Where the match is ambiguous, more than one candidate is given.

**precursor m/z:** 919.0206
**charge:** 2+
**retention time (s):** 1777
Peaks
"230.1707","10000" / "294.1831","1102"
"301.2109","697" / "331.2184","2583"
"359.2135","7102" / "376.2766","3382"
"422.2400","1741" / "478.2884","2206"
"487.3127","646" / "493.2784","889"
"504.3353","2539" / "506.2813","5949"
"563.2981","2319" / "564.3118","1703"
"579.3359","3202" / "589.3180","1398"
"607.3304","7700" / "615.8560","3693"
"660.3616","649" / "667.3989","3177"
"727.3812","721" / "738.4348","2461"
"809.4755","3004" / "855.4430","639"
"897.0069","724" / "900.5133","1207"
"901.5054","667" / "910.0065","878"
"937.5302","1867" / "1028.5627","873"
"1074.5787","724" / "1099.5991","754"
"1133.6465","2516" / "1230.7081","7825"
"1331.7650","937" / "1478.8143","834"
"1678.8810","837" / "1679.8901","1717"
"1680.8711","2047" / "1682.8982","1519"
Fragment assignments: {"y1": 376.28, "y2": 504.34, "y3": 667.40, "y4": 738.43, "y5": 809.48, "y6": 937.53, "y8": 1133.65, "y9": 1230.71, "y9(2+)": 615.86, "y10": 1331.77, "y11": 1478.81, "b1": 359.21, "b2": 506.28, "b3": 607.33, "b6": 900.51, "b7": 1028.56, "b8": 1099.60, "y2-NH3": 487.31, "b3-H2O": 589.32, "a1": 331.22, "a2": 478.29, "a3": 579.34, "parent-H2O(2+)": 910.01, "int(PPV)": 294.18, "int(PPVQ)": 422.24, "int(PPVQA)": 493.28, "int(PPVQAA)": 564.31, "whole tag": 230.17}
Top candidate: [TMT6plex]-EFTPPVQAAYQK[TMT6plex]
Confidence: very high, 99%
Modifications: a TMT 6/10/11-plex tag on the N-terminus and a TMT 6/10/11-plex tag on K12; Calculated mass: 1836.0187 Da; Precursor mass error: +4.3 ppm; Share of listed intensity explained: 86%; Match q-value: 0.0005; From protein: Hemoglobin subunit beta (HBB, P68871); Location: 122-133; Species: Homo sapiens; Precursor neutral mass: 1836.027 Da

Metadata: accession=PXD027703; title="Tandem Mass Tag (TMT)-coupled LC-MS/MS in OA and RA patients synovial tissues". Sample source (organism): Homo sapiens. Synovial tissue lysed in SDT buffer (SDS, Tris, DTT), trypsin digestion, TMT labelling, high pH reversed-phase fractionation into fractions, LC-MS/MS on Q Exactive. Recorded for this sample: run type: fraction series; material: synovial tissue; mixed groups: rheumatoid arthritis pools and osteoarthritis pools; extract: high pH reversed-phase peptide fraction. The peptides result from digestion with trypsin. How were the spectra acquired? On Q Exactive, using HCD.